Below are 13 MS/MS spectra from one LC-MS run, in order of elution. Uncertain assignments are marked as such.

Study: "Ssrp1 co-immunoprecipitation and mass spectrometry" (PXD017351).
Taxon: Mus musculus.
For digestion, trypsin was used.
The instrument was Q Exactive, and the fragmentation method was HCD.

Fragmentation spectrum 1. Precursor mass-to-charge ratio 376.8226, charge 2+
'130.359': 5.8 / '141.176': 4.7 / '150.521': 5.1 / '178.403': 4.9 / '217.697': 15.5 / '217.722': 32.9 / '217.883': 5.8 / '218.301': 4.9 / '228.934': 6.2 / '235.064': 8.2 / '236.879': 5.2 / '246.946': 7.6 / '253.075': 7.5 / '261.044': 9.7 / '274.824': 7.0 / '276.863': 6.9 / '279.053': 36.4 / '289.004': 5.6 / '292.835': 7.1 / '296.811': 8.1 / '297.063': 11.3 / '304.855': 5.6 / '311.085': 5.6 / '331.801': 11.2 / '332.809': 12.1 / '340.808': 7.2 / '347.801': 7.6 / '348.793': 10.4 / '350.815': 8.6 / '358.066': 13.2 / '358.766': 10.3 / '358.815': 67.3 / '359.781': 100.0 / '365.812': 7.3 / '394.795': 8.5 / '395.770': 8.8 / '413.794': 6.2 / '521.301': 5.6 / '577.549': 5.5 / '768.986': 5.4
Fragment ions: none made
Peptide call: not identified

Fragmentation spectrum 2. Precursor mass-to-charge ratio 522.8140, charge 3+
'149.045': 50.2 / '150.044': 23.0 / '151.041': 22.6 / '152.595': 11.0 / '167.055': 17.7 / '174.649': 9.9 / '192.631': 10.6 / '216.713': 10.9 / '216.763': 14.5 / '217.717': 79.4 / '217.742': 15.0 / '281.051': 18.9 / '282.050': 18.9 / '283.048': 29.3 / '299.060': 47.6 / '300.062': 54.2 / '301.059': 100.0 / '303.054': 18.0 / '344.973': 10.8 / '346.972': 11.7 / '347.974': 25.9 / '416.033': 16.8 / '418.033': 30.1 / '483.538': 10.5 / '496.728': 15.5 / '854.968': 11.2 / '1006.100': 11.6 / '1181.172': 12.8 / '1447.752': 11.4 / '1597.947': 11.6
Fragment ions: none made
Peptide call: unidentified

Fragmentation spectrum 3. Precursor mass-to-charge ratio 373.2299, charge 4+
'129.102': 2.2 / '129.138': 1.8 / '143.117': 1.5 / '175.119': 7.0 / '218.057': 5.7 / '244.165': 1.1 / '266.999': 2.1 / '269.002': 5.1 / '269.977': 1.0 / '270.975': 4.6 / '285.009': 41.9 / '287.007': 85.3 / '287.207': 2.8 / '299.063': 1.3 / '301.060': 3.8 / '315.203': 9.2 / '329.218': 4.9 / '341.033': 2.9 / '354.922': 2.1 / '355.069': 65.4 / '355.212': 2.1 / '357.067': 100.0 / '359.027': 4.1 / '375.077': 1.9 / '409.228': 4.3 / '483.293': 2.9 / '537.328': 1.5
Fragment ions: none made
Peptide call: no peptide assigned

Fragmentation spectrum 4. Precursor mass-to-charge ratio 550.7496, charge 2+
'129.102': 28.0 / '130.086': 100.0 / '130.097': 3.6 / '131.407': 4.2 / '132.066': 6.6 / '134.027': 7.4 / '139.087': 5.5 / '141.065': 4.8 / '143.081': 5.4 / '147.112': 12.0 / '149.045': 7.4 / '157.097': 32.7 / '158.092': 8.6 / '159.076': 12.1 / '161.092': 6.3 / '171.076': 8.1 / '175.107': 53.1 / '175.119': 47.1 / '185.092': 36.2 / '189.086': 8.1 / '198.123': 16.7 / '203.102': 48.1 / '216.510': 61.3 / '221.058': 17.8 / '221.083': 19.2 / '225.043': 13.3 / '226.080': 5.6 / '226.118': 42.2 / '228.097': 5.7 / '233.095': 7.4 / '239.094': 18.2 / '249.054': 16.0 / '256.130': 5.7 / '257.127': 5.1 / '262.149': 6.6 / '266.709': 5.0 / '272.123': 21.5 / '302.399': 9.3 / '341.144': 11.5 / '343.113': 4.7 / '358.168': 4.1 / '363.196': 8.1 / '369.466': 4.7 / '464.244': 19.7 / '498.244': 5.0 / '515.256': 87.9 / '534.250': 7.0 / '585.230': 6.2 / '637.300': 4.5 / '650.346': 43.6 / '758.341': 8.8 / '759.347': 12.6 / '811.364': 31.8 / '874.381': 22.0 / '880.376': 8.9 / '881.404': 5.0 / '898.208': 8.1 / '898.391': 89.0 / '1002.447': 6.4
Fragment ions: 175.12 -> y1; 363.20 -> y3; 464.24 -> y4; 650.35 -> y6; 811.36 -> y7; 898.39 -> y8; 203.10 -> b2; 158.09 -> y1-NH3; 534.25 -> y5-NH3; 880.38 -> y8-H2O; 185.09 -> b2-H2O; 272.12 -> b3-H2O; 175.11 -> a2
Peptide call: TTSC[+58.0055]VSTSTR [90%]

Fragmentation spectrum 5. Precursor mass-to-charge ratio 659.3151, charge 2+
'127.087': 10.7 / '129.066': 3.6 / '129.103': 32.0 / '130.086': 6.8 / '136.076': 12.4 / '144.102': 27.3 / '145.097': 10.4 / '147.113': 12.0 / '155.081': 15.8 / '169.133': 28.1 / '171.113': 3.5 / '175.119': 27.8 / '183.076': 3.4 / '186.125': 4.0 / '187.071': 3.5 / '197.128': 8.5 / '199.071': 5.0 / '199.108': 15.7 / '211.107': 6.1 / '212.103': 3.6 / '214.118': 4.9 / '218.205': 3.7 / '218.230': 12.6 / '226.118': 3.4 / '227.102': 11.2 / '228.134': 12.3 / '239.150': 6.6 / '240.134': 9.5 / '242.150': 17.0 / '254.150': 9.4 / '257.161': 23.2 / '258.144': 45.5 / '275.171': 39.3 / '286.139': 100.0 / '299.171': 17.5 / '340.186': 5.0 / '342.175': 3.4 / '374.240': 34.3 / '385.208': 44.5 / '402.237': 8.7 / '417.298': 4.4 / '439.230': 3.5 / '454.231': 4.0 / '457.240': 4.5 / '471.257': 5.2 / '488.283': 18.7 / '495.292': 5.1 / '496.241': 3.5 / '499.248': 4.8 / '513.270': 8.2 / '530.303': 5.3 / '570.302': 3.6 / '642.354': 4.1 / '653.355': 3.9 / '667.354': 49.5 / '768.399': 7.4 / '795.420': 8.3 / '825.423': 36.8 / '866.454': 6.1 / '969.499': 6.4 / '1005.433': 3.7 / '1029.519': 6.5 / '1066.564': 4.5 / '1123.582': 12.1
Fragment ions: none made
Peptide call: unidentified

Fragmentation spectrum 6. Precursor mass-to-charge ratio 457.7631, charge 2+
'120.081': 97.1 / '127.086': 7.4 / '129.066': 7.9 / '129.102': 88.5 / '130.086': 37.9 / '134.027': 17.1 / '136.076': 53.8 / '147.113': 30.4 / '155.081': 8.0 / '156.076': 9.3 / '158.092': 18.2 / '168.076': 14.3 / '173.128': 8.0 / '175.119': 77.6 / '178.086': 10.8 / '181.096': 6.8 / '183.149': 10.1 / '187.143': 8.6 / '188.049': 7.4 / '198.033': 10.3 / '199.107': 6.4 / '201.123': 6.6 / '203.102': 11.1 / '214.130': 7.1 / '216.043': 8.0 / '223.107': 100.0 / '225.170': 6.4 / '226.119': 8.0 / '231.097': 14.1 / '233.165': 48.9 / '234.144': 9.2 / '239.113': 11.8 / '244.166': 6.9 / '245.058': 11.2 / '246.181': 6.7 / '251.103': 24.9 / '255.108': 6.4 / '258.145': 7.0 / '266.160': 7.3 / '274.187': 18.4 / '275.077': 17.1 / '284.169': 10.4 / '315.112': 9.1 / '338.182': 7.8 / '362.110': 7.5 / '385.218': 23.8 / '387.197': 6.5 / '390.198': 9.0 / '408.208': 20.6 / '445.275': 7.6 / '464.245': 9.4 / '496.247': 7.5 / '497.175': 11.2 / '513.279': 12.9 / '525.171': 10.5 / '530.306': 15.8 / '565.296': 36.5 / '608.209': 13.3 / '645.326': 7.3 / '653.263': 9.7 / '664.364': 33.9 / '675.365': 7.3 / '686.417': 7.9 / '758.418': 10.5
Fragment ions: 175.12 -> y1; 530.31 -> y4; 645.33 -> y5; 758.42 -> y6; 385.22 -> b3; 513.28 -> b4; 158.09 -> y1-NH3; 496.25 -> b4-NH3
Peptide call: RIDQLNR [75%]

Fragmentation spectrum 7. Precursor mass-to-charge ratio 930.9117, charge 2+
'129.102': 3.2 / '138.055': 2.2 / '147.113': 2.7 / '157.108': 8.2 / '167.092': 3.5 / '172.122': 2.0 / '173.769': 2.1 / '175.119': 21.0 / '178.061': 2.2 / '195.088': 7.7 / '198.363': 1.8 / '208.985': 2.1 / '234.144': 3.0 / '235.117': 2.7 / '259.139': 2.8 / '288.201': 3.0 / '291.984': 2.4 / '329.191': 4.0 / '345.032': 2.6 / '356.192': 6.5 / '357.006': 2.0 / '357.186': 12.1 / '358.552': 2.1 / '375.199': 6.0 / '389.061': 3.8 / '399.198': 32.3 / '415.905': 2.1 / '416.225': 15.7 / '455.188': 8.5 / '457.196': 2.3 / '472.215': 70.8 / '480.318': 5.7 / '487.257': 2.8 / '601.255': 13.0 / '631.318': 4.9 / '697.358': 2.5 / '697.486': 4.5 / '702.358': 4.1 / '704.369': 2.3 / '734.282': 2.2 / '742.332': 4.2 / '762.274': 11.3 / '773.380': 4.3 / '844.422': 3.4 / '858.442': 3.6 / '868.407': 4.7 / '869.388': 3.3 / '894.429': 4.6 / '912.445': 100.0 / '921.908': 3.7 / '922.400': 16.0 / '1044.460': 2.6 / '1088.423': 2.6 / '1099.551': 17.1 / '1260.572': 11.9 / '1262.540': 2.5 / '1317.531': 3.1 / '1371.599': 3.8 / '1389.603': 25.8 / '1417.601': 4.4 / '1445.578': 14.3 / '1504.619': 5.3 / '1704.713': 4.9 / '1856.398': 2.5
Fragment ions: 175.12 -> y1; 416.23 -> y4; 487.26 -> y5; 631.32 -> y7; 702.36 -> y8; 773.38 -> y9; 844.42 -> y10; 1099.55 -> y13; 1260.57 -> y14; 1389.60 -> y15; 1504.62 -> y16; 1704.71 -> y18; 357.19 -> b3; 472.22 -> b4; 601.26 -> b5; 762.27 -> b6; 1088.42 -> b10; 1317.53 -> b13; 1445.58 -> b15; 157.11 -> y1-H2O; 399.20 -> y4-NH3; 1371.60 -> y15-H2O; 455.19 -> b4-NH3; 329.19 -> a3; 1417.60 -> a15; 921.91 -> precursor-H2O²⁺; 922.40 -> precursor-NH3²⁺
Peptide call: RAEDEC[+58.0055]PSAAAASGAPGSR [90%]

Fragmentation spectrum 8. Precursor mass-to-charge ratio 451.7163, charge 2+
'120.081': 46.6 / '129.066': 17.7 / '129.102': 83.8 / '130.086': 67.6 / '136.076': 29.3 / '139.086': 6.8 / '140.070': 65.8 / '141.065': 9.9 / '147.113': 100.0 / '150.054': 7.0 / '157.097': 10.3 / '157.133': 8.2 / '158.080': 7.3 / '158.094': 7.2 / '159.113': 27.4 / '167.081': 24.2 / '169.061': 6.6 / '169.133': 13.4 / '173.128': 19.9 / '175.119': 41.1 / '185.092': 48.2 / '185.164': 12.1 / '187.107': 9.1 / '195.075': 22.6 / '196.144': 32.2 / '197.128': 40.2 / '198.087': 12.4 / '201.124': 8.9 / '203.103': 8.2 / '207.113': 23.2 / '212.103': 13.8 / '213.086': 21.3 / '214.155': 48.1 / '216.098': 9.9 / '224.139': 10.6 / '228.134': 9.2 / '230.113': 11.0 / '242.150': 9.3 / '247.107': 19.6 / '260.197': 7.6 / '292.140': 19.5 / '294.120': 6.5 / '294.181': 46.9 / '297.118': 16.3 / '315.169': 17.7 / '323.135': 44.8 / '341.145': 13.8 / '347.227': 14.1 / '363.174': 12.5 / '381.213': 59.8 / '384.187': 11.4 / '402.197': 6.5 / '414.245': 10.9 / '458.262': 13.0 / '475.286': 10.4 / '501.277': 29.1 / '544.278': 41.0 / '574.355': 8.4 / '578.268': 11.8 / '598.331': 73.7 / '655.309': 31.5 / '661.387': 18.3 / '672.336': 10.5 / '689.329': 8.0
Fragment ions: 147.11 -> y1; 294.18 -> y2; 381.21 -> y3; 544.28 -> y4; 672.34 -> y5; 129.10 -> y1-H2O; 130.09 -> y1-NH3; 655.31 -> y5-NH3; 213.09 -> b2-H2O; 341.15 -> b3-H2O; 203.10 -> a2; 120.08 -> immonium F; 136.08 -> immonium Y
Peptide call: ETQYSFK [95%]

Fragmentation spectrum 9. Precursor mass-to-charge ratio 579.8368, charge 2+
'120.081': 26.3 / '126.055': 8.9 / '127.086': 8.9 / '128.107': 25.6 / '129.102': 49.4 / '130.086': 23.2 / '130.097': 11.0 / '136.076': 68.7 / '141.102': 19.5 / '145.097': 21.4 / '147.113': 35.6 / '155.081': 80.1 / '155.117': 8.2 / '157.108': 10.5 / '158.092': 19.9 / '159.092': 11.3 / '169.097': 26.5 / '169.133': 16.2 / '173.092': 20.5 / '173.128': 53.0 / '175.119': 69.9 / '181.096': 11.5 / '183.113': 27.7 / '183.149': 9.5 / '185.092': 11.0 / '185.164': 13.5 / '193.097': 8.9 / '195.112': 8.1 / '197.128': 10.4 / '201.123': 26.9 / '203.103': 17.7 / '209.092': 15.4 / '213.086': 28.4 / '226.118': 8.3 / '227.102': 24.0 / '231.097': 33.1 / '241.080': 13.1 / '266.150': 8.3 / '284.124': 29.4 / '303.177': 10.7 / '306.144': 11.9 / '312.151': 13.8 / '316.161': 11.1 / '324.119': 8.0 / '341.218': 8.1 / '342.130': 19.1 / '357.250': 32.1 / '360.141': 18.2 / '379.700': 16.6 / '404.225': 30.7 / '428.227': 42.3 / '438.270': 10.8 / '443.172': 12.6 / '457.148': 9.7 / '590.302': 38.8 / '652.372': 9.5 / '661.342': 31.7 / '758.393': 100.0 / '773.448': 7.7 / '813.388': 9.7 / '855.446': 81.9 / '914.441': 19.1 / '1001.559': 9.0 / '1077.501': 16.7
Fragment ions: none made
Peptide call: unassigned

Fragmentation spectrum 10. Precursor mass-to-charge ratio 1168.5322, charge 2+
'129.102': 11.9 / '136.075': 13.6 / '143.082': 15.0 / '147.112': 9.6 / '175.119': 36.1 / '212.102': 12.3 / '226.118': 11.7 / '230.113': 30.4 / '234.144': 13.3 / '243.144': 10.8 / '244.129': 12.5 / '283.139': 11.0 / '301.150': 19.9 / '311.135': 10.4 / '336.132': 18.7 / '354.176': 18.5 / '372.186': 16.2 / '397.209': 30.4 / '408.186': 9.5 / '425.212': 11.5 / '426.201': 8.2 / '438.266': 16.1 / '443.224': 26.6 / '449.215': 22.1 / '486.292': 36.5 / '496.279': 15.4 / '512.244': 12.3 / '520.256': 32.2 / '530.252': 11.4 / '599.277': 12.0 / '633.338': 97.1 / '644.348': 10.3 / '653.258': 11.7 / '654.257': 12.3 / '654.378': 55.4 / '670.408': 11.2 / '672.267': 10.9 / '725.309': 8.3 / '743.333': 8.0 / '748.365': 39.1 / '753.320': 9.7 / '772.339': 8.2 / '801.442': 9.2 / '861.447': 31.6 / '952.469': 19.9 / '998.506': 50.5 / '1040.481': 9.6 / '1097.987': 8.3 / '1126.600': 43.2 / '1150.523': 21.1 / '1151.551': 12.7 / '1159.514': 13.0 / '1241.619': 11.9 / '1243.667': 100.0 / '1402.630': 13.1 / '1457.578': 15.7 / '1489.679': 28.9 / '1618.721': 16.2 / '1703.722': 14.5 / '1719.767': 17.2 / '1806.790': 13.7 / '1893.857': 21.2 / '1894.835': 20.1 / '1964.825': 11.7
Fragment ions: 175.12 -> y1; 336.13 -> y2; 449.22 -> y3; 520.26 -> y4; 633.34 -> y5; 748.37 -> y6; 861.45 -> y7; 998.51 -> y8; 1126.60 -> y9; 1241.62 -> y10; 1402.63 -> y11; 1489.68 -> y12; 1618.72 -> y13; 1719.77 -> y14; 1806.79 -> y15; 143.08 -> b2; 244.13 -> b3; 372.19 -> b4; 443.22 -> b5; 530.25 -> b6; 1703.72 -> b16; 226.12 -> b3-H2O; 354.18 -> b4-H2O; 425.21 -> b5-H2O; 426.20 -> b5-NH3; 512.24 -> b6-H2O; 599.28 -> b7-H2O; 1457.58 -> b14-H2O; 1159.51 -> precursor-H2O²⁺; 212.10 -> int TQ-H2O; 230.11 -> int TQ; 283.14 -> int ATQ-H2O; 301.15 -> int ATQ
Peptide call: AATQASSTESC[+58.0055]DKHLDLALC[+58.0055]R [90%]

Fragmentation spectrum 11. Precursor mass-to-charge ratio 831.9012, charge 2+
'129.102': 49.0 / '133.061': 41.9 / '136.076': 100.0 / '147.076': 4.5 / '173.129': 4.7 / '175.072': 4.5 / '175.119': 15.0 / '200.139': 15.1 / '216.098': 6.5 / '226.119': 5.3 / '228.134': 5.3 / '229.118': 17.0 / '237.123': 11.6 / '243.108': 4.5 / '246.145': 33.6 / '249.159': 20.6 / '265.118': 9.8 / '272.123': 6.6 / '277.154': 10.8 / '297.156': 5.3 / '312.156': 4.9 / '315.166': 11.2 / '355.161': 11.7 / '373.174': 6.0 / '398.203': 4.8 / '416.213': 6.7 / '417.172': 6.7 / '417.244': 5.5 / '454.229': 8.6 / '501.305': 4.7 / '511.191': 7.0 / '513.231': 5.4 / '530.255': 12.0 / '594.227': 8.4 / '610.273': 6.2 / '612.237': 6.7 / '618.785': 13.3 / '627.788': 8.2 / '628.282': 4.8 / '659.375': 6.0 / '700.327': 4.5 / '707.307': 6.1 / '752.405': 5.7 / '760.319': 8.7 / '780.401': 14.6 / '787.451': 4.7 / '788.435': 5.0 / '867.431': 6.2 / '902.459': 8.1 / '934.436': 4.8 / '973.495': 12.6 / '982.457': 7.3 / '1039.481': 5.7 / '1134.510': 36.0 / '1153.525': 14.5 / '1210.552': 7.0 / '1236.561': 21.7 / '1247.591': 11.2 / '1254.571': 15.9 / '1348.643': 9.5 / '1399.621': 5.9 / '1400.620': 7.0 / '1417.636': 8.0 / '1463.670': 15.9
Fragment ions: 175.12 -> y1; 417.24 -> y3; 659.38 -> y5; 902.46 -> y7; 973.50 -> y8; 1134.51 -> y9; 1247.59 -> y10; 1348.64 -> y11; 1463.67 -> y12; 200.14 -> b2; 315.17 -> b3; 416.21 -> b4; 297.16 -> b3-H2O; 398.20 -> b4-H2O
Peptide call: AKDTIC[+58.0055]ANELEIER [90%]

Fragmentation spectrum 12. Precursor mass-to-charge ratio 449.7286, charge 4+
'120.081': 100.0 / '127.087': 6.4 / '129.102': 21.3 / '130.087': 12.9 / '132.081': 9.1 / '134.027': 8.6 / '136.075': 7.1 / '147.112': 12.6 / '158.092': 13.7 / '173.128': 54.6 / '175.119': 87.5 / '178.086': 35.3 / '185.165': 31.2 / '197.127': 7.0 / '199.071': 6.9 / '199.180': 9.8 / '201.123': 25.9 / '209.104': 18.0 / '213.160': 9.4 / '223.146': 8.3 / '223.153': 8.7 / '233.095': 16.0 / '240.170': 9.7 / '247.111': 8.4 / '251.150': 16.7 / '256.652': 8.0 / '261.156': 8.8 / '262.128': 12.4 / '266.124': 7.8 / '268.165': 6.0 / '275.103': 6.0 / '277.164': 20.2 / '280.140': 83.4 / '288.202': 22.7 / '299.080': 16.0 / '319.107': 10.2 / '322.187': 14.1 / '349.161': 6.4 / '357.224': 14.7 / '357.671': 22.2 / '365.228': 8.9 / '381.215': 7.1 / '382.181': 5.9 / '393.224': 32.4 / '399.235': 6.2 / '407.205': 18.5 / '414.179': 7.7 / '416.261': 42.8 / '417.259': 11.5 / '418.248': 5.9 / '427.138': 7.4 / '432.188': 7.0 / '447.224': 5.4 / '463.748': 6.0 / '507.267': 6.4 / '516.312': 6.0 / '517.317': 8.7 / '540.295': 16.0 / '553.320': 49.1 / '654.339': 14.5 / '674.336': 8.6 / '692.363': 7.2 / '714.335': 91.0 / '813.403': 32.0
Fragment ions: 175.12 -> y1; 288.20 -> y2; 416.26 -> y3; 553.32 -> y4; 277.16 -> y4²⁺; 714.34 -> y5; 357.67 -> y5²⁺; 813.40 -> y6; 407.21 -> y6²⁺; 463.75 -> y7²⁺; 507.27 -> y8²⁺; 280.14 -> b3; 393.22 -> b4; 540.30 -> b5; 654.34 -> b6; 158.09 -> y1-NH3; 399.24 -> y3-NH3; 349.16 -> y5-NH3²⁺; 262.13 -> b3-H2O; 365.23 -> a4; 173.13 -> int SL-CO; 185.17 -> int LV-CO; 201.12 -> int SL; 209.10 -> int AH; 213.16 -> int LV; 223.15 -> int HI-CO; 251.15 -> int HI; 266.12 -> int HQ; 299.08 -> int C[+58.0055]H; 322.19 -> int AHI; 427.14 -> int C[+58.0055]HQ; 120.08 -> immonium F
Peptide call: AAHIFNESLVC[+58.0055]HQIR [90%]

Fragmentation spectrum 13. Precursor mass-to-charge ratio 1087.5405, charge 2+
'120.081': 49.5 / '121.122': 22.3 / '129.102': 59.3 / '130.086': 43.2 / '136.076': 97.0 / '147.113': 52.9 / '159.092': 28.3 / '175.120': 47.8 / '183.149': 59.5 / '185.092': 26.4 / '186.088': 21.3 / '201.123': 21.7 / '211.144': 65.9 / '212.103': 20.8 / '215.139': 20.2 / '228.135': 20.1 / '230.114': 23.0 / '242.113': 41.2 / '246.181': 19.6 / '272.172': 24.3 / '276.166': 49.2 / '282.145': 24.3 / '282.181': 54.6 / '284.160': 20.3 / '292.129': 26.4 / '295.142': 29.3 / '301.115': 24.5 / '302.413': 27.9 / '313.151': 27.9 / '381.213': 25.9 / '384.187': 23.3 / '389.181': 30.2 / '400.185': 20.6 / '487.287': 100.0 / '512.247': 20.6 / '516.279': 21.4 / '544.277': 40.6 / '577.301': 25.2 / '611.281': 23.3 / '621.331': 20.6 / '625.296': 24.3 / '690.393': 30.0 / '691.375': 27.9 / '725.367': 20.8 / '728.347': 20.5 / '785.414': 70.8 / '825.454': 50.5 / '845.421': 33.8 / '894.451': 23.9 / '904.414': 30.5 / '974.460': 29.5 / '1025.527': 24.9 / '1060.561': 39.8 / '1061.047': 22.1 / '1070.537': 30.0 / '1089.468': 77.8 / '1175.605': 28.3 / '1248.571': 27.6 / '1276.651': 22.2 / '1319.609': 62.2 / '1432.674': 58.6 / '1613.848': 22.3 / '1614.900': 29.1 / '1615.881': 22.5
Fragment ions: 147.11 -> y1; 621.33 -> y5; 845.42 -> y7; 974.46 -> y8; 544.28 -> y9²⁺; 1248.57 -> y10; 1319.61 -> y11; 1432.67 -> y12; 400.19 -> b4; 129.10 -> y1-H2O; 130.09 -> y1-NH3; 201.12 -> y2-NH3; 1070.54 -> y9-NH3; 611.28 -> b6-H2O; 301.12 -> int DGQ; 120.08 -> immonium F
Peptide call: VDGQQTIIAC[+58.0055]IESHQFQAK [90%]